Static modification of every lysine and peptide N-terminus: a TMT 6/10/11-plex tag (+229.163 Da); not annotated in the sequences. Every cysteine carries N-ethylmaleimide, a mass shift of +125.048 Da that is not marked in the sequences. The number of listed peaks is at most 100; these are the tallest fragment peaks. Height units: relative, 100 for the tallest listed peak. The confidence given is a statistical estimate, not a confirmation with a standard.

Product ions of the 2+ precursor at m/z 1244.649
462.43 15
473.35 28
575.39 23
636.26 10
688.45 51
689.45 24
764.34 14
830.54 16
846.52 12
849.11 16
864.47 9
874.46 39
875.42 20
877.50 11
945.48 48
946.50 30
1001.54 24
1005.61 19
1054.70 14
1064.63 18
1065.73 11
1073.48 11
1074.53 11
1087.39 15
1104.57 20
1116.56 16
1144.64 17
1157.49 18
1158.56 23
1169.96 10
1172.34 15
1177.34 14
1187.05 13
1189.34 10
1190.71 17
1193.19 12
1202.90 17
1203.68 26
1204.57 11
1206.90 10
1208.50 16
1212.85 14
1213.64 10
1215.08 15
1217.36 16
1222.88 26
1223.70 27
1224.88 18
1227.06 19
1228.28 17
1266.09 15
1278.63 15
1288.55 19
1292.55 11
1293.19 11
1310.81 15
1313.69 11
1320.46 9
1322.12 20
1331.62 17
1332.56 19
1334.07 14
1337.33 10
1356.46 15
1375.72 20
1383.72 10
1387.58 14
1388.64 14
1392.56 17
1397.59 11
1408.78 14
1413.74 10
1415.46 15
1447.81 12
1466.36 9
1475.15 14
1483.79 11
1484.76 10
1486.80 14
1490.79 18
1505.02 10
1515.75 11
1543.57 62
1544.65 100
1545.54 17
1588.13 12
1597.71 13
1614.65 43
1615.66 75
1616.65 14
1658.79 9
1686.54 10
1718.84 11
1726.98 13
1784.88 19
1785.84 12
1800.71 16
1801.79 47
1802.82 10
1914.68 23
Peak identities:
y6: 830.54
y9: 1073.48
y11: 1331.62
y13: 1543.57
y14: 1614.65
y15: 1800.71
b3: 575.39
b4: 688.45
b5: 874.46
b6: 945.48
b8: 1157.49
b10: 1415.46
b13: 1658.79
y14-17: 1597.71
b10-18: 1397.59
a5: 846.52
b4 isotope: 689.45
b5 isotope: 875.42
b6 isotope: 946.50
Proposed sequence: TMILWAPDEESGVWLEQVR, 99%
PTMs: only the fixed ones
Chemical formula: C110[13C]4H175N26[15N]O33S
Calculated mass: 2487.2671 Da
Intensity explained: 26%
Bond coverage: 7 of 18
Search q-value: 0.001
Source protein: Elongator complex protein 2 (Elp2, Q91WG4)
Species: Mus musculus
Observed mass: 2487.283 Da
Residues the ladder does not order: T1-I3, P7-D8, S11-V13, W14-R19

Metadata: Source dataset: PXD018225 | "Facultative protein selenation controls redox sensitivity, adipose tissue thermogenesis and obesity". Sample: Mus musculus. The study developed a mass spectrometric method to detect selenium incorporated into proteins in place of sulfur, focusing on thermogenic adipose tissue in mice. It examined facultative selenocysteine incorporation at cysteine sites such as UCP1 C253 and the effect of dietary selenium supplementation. The digesting enzyme was trypsin. The measurements used LTQ Orbitrap Velos as the mass spectrometer and CID for fragmentation. Low-resolution MS/MS; allow 0.5 m/z on fragment masses.